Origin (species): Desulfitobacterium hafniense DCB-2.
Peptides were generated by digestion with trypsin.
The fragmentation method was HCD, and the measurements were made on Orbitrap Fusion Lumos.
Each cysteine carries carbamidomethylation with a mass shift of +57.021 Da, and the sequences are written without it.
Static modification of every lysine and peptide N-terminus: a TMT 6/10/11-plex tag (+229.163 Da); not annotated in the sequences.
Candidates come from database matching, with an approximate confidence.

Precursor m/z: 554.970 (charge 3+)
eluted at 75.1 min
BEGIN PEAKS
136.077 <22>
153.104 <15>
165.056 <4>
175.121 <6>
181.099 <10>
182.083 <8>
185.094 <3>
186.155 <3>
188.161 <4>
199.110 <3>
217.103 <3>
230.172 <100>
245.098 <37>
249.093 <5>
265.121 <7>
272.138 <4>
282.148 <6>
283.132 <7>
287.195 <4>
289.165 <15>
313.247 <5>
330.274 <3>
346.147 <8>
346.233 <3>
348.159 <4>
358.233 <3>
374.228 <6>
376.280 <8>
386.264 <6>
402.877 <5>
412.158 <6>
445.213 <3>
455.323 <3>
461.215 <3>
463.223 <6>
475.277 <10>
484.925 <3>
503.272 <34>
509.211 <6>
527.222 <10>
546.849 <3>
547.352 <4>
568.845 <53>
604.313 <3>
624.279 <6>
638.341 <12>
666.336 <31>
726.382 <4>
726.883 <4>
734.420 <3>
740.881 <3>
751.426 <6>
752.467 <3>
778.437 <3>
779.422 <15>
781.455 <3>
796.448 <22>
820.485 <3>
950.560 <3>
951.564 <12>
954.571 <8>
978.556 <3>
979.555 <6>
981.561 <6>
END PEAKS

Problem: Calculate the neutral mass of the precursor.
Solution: It comes to 1661.888 Da, via (m/z − 1.00728) × 3.

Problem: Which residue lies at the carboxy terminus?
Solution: Tyrosine (Y).

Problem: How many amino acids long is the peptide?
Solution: Number of residues: 10.

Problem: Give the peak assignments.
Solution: imm(Y) = 136.077; y1 = 182.083; whole tag = 230.172; y2-H2O = 265.121; y2 = 283.132; b1 = 287.195; internal-PM[Oxidation]T = 346.147; a2 = 346.233; b2 = 374.228; y3-H2O = 412.158; y4-CH4SO = 463.223; a3 = 475.277; b3 = 503.272; y4-H2O = 509.211; y4 = 527.222; b6++ = 568.845; a4 = 638.341; b4 = 666.336; a5 = 751.426; b5 = 779.422; y5-CH4SO = 820.485; y6-H2O = 979.555

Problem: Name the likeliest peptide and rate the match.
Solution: {"GSEYLKPM[Oxidation]TY": 0.95, "GSEYLKP[Oxidation]MTY": 0.05}
These differ only in where the modification sits.

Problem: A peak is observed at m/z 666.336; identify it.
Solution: The m/z 666.336 peak is b4, meaning the first 4 residues (GSEY), charge 1+.

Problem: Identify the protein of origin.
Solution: Binding-protein-dependent transport systems inner membrane component (Dhaf_3019, B8FZY1), residues 81 to 90.